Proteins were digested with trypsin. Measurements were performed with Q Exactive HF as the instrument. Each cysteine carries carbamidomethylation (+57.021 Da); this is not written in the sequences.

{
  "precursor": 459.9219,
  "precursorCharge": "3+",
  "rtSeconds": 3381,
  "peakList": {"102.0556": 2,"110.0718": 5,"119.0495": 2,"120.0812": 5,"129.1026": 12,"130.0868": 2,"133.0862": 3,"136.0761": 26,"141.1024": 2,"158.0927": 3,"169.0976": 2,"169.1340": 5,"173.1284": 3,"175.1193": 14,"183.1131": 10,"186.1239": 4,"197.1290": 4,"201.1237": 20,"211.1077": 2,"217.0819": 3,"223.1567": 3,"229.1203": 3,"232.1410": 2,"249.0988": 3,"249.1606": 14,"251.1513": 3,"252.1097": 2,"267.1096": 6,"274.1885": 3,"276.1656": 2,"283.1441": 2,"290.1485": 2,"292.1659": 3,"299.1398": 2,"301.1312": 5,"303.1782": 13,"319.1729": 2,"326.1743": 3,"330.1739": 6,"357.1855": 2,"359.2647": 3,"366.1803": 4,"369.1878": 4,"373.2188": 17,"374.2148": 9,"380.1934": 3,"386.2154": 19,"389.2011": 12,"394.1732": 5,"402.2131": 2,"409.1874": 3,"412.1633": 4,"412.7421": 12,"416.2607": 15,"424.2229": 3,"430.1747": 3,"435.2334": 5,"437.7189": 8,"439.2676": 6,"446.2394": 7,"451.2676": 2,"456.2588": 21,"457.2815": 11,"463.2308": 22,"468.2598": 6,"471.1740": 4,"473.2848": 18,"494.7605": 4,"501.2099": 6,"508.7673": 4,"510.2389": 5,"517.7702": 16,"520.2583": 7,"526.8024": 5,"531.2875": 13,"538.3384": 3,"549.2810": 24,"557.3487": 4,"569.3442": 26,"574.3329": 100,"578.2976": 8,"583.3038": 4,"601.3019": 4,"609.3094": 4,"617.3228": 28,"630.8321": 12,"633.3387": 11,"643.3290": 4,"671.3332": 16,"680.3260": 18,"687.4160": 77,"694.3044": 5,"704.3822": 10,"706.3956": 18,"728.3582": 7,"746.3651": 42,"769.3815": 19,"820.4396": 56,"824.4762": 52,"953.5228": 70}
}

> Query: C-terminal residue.
Residue: arginine (R).

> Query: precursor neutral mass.
The neutral mass is 1376.744 Da, from (m/z − 1.00728) × 3.

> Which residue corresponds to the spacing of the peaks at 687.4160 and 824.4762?
The match is histidine (H): gap 137.0602, residue mass 137.0589.

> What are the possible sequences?
1) EVPVEHITVQAR - 99%

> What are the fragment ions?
{"a1": 102.0556, "immonium H": 110.0718, "y1-17": 158.0927, "y1": 175.1193, "a2": 201.1237, "b2-18": 211.1077, "b2": 229.1203, "b3": 326.1743, "y3-17": 357.1855, "VEH internal": 366.1803, "y3": 374.2148, "EHI internal": 380.1934, "y7(2+)": 412.7421, "HITV internal": 451.2676, "y4-17": 456.2588, "PVEH internal": 463.2308, "y8-18(2+)": 468.2598, "y4": 473.2848, "y9(2+)": 526.8024, "y5": 574.3329, "y6": 687.4160, "y7": 824.4762, "y8": 953.5228}

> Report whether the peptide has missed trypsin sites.
Zero missed sites.

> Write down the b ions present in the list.
b2 and b3.

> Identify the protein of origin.
Lysophospholipase, putative (BN1205_033790, B9QG70, Toxoplasma gondii), residues 279 to 290.